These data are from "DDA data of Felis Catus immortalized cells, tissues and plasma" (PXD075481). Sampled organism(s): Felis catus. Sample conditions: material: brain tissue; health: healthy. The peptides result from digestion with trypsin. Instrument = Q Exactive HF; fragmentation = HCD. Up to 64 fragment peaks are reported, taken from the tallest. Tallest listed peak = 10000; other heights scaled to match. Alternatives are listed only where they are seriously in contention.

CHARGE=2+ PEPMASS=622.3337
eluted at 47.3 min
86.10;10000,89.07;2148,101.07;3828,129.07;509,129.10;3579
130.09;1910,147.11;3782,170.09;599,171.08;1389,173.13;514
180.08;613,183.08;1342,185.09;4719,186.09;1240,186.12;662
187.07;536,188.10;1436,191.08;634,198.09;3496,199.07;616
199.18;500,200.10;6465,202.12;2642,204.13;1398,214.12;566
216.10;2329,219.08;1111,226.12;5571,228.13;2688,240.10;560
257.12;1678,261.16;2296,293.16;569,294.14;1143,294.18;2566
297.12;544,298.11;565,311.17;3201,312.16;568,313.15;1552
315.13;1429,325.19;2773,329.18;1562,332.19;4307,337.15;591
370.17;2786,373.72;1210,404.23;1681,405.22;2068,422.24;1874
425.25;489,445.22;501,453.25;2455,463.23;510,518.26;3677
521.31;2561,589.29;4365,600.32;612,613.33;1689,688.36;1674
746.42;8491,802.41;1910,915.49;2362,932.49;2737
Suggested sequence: QSILNVAGEAGGK (very strong, 99%)
Mods: none | Formula: C52H90N16O19 | Matched intensity: 50% | Backbone bonds with an ion: 10 of 12 | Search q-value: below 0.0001 | Source protein: Transporter (SLC6A17, A0ABI7YDY8) | Residues: 35-47 | Species: Felis catus | Order not shown by the fragments: Q1-S2, G8-E9
Peaks accounted for:
m/z 86.10: imm(L/I)
m/z 101.07: a1
m/z 129.07: internal-AG
m/z 129.10: y1-H2O
m/z 130.09: y1-NH3
m/z 147.11: y1
m/z 186.09: internal-AGG
m/z 186.12: y2-H2O
m/z 187.07: internal-GE
m/z 188.10: a2
m/z 198.09: b2-H2O
m/z 199.07: b2-NH3
m/z 204.13: y2
m/z 214.12: internal-NV
m/z 216.10: b2
m/z 228.13: internal-LN
m/z 261.16: y3
m/z 311.17: b3-H2O
m/z 312.16: b3-NH3
m/z 315.13: internal-GEAG
m/z 329.18: b3
m/z 332.19: y4
m/z 518.26: y6
m/z 589.29: y7
m/z 613.33: p-H2O 2+
m/z 688.36: y8
m/z 802.41: y9
m/z 915.49: y10